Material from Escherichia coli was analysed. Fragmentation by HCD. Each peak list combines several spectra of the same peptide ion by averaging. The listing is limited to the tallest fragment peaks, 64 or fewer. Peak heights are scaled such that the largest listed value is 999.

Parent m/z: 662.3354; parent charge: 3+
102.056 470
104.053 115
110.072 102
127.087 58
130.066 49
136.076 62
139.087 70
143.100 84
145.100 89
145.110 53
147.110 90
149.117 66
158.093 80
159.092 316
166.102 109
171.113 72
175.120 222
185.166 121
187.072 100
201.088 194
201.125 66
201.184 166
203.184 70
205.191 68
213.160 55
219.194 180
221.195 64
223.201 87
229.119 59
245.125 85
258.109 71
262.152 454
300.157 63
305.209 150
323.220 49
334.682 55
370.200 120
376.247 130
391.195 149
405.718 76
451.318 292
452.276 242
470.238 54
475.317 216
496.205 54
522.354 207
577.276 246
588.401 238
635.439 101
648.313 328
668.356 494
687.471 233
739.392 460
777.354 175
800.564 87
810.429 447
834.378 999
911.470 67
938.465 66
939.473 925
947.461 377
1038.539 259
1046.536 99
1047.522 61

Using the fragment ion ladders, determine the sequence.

The precursor ion (m/z 662.3354, charge 3+) has a neutral mass of 1983.984 Da.

From the C-terminus, the y series, with water plus one proton (19.018) as its origin:
y1 175.120: +156.102 = R
y2 262.152: +87.032 = S
y3 391.195: +129.043 = E
y4 577.276: +186.081 = W
y5 648.313: +71.037 = A
y6 777.354: +129.041 = E
y7 834.378: +57.024 = G
y8 947.461: +113.083 = L/I
y9 1046.536: +99.075 = V
MH+ - last y ion: 938.46 = a stretch that the mass alone does not identify

b series, N-terminal residue first, counted from a proton (1.007):
b1 452.276: +451.269 = F with the terminal +304.21
b3 668.356: +216.080 = a mass that would fit C + L/I, or D + T, or E + S
b4 739.392: +71.036 = A
b5 810.429: +71.037 = A
b6 939.473: +129.044 = E
b7 1038.539: +99.066 = V

What the steps support is (itraq8)-F<216.080>AAEVLGEAWESR; they leave the rest open. Leu and Ile weigh the same, so both are written L.

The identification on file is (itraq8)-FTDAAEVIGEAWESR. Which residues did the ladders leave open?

TD weighs 216.075, for the gap of 216.080.
Total: 1983.984 Da calculated, 1983.984 Da from the precursor.

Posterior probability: 0.99
Ions assigned: immonium E = 102.056, y1-NH3 = 158.093, immonium W = 159.092, IG internal = 171.113, y1 = 175.120, VI-CO internal = 185.166, DA internal = 187.072, AE internal = 201.088, EV-CO internal = 201.125, VI internal = 213.160, EV internal = 229.119, y2-NH3 = 245.125, DAA internal = 258.109, y2 = 262.152, AEV internal = 300.157, cleaved tag = 305.209, y3 = 391.195, b1 = 452.276, y4 = 577.276, y5 = 648.313, b3 = 668.356, b4 = 739.392, y6 = 777.354, b5 = 810.429, y7 = 834.378, a6 = 911.470, b6 = 939.473, y8 = 947.461, b7 = 1038.539, y9 = 1046.536